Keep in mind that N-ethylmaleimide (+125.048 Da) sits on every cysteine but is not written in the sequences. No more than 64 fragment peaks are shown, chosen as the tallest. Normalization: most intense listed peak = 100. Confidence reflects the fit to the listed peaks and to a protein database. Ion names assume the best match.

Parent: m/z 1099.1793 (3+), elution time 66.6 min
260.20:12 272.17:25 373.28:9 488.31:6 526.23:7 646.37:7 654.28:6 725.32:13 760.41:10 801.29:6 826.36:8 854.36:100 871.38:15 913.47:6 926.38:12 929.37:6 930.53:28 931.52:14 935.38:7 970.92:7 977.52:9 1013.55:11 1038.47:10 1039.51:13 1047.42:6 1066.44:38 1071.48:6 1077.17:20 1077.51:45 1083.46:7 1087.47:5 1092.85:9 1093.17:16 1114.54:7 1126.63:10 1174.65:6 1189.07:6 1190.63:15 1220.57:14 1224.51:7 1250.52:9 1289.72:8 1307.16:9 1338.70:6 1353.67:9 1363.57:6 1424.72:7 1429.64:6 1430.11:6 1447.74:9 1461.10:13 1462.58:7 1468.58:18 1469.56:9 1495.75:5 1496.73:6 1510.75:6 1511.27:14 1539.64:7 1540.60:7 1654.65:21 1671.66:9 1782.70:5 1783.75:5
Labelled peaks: 260.20 y2 +LK, 373.28 y3 +L, 488.31 y4 +D, 646.37 y6 +SA, 760.41 y7 +N, 930.53 y9 +GL, 1174.65 y11 +LM, 871.38 b7, 1083.46 b9 +PD, 1671.66 b15, 526.23 b4-17, 654.28 b5-17, 725.32 b6-17, 854.36 b7-17, 1066.44 b9-17, 1224.51 b11-17, 1468.58 b13-17, 1539.64 b14-17, 1654.65 b15-17, 935.38 b17-17^2+, 970.92 b18-17^2+, 1092.85 prec-18^3+, 1093.17 prec-17^3+
Top candidate: QREEQAEPDGTEDADKSAYLMGLNSADLLK selected as M+1
Chance of being right: 0.30
Competing matches: -
Neutral mass: 3294.516 Da (M+1 peak)

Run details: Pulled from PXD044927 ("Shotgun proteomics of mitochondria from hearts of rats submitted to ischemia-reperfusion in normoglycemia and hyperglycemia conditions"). The sample is from Rattus norvegicus. Proteins were proteolysed with trypsin. The instrument in this experiment was Q Exactive HF.